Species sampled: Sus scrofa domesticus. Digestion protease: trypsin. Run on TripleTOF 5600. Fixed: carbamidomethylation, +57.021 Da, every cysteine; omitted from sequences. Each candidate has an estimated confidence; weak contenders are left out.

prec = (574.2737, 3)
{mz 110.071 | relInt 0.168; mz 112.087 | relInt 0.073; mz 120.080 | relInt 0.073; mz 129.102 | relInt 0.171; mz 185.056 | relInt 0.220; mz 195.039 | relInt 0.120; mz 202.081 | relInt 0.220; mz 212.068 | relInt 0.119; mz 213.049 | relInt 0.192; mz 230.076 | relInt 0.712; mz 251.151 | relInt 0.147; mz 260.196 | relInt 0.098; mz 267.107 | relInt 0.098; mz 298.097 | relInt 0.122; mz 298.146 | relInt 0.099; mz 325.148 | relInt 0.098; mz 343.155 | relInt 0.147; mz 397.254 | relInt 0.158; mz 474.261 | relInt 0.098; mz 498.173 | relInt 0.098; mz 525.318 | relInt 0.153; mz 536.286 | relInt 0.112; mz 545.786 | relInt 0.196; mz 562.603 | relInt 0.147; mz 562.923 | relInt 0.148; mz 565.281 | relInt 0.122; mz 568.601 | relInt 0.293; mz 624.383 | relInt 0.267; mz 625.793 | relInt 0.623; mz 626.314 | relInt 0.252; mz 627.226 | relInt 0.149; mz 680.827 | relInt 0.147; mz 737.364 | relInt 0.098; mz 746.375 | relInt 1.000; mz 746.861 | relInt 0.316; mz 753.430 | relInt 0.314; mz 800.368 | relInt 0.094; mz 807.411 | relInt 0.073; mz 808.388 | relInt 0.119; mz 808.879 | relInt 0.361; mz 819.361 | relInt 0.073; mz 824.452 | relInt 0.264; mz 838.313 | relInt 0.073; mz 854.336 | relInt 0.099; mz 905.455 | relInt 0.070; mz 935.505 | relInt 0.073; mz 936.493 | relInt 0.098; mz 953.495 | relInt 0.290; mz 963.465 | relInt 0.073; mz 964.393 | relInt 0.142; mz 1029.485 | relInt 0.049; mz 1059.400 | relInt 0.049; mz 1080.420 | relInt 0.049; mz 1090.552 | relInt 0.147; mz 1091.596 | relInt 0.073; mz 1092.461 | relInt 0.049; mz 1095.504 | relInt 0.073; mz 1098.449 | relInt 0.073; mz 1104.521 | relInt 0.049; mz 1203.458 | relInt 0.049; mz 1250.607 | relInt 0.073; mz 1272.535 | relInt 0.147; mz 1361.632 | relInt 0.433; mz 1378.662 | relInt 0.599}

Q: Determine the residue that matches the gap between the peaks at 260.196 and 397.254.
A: Gap of 137.058 observed, consistent with residue mass 137.059 for histidine (H).

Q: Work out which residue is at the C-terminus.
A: Lysine (K).

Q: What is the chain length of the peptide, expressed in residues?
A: Its length is 14 residues.

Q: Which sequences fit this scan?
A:
1. DNLQCHEAEVQHLK, secure

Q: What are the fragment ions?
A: [(110.071, "Imm-H"), (129.102, "y1-18"), (202.081, "a2"), (212.068, "b2-18"), (213.049, "b2-17"), (230.076, "b2"), (251.151, "HL internal"), (260.196, "y2"), (267.107, "HE internal"), (298.097, "CH internal"), (325.148, "b3-18"), (343.155, "b3"), (397.254, "y3"), (498.173, "CHEA internal"), (525.318, "y4"), (545.786, "y9^2+"), (568.601, "prec-17^3+"), (624.383, "y5"), (625.793, "y10^2+"), (680.827, "y11-18^2+"), (737.364, "y12-18^2+"), (746.375, "y12^2+"), (753.430, "y6"), (824.452, "y7"), (935.505, "y8-18"), (936.493, "y8-17"), (953.495, "y8"), (1080.420, "b9-17"), (1090.552, "y9"), (1250.607, "y10"), (1361.632, "y11-17"), (1378.662, "y11")]

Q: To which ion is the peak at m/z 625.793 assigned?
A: m/z 625.793 = y10^2+; the last 10 residues (CHEAEVQHLK), charge 2+.

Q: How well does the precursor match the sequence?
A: Using the theoretical m/z of 574.2739, one obtains an error of -0.3 ppm.

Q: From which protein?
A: Coiled-coil domain-containing protein 136 isoform X3 (A0A480JSN0), residues 498 to 511; number of other genes with the same peptide: 12.

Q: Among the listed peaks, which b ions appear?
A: b2 and b3.